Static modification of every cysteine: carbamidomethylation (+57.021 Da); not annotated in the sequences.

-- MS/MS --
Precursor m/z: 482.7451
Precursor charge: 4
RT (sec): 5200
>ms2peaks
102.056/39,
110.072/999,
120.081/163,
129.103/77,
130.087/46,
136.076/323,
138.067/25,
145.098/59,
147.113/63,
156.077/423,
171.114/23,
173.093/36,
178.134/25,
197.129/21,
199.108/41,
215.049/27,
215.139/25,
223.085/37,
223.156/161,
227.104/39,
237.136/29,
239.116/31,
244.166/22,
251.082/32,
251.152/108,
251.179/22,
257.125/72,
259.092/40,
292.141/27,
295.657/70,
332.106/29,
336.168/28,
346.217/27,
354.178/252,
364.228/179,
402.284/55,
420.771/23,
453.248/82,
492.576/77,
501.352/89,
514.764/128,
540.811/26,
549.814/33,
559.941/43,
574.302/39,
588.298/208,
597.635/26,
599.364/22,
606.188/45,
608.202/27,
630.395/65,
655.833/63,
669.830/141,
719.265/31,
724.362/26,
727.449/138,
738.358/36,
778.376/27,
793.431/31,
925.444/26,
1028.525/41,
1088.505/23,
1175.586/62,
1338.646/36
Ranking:
1) HIVERYTEFYHVPTH (99%)
Mods: none
Intensity explained: 70%
Cleavages seen: 9 of 14
Species: Homo sapiens
Precursor neutral mass: 1926.951 Da
Residues the ladder does not order: V3-E8
Interpreted peaks: 110.072 -> imm. H | 156.077 -> y(1)+ | 136.076 -> imm. Y | 354.178 -> y(3)+ | 588.298 -> b(9)++ | 120.081 -> imm. F | 223.156 -> a(2)+ | 669.830 -> b(10)++ | 514.764 -> b(8)++ | 251.152 -> b(2)+ | 453.248 -> y(4)+ | 492.576 -> b(11)+++ | 257.125 -> y(2)+ | 295.657 -> y(5)++ | 1175.586 -> b(9)+ | 559.941 -> y(13)+++ | 1028.525 -> b(8)+ | 199.108 -> int(PT) | 102.056 -> imm. E | 1338.646 -> b(10)+ | 738.358 -> b(11)++ | 239.116 -> y(2)-H2O+ | 237.136 -> int(HV) | 336.168 -> y(3)-H2O+ | 597.635 -> y(14)+++ | 138.067 -> y(1)-H2O+ | 171.114 -> int(PT-CO) | 197.129 -> int(VP)

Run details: The sample originates from Homo sapiens. Sample conditions: method: Q Exactive, LC-MS/MS. Fragmentation type: HCD.